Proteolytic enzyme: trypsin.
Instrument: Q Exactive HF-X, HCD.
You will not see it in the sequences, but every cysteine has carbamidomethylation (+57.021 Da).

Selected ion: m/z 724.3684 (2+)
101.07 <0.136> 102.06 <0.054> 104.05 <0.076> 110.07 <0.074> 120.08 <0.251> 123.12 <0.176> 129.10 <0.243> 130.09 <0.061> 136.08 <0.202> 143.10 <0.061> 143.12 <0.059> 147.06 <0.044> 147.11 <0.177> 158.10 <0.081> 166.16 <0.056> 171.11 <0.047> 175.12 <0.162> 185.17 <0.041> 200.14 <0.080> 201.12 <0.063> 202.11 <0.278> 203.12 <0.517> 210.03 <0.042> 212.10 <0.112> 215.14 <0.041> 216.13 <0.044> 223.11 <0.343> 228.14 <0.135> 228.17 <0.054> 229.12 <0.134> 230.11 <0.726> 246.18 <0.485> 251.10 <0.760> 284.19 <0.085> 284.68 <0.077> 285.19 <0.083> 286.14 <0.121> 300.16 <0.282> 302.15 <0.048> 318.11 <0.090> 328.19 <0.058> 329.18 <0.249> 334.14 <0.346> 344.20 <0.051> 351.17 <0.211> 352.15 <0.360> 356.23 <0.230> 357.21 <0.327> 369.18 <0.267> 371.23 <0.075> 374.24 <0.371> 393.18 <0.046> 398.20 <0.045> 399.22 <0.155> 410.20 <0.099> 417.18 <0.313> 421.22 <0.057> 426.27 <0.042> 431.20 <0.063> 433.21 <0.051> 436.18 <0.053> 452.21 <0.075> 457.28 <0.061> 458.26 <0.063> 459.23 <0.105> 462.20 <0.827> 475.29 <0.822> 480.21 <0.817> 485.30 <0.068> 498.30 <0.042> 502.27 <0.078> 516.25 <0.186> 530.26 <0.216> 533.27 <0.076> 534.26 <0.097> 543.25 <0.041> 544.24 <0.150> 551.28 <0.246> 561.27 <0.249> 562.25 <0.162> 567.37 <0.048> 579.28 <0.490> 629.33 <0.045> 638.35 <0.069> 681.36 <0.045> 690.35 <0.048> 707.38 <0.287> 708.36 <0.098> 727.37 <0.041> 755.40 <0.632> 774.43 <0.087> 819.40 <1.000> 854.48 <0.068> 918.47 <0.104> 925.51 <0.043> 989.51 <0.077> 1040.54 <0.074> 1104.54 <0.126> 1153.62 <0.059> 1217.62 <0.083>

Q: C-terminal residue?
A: R, that is, arginine.

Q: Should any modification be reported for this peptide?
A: Modified: yes (oxidation on M11).

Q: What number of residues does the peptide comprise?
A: Residues: 13.

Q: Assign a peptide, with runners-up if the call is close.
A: {"MVIDAVPSVDM[Oxidation]VR": "very strong, 99%"}

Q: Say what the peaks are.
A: 175.12 (y1), 421.22 (y3), 819.40 (y7), 410.20 (y7 2+), 918.47 (y8), 989.51 (y9), 1104.54 (y10), 1217.62 (y11), 344.20 (b3), 459.23 (b4), 530.26 (b5), 629.33 (b6), 755.40 (y7-CH4SO), 854.48 (y8-CH4SO), 925.51 (y9-CH4SO), 1040.54 (y10-CH4SO), 1153.62 (y11-CH4SO), 203.12 (a2), 502.27 (a5), 104.05 (imm(M))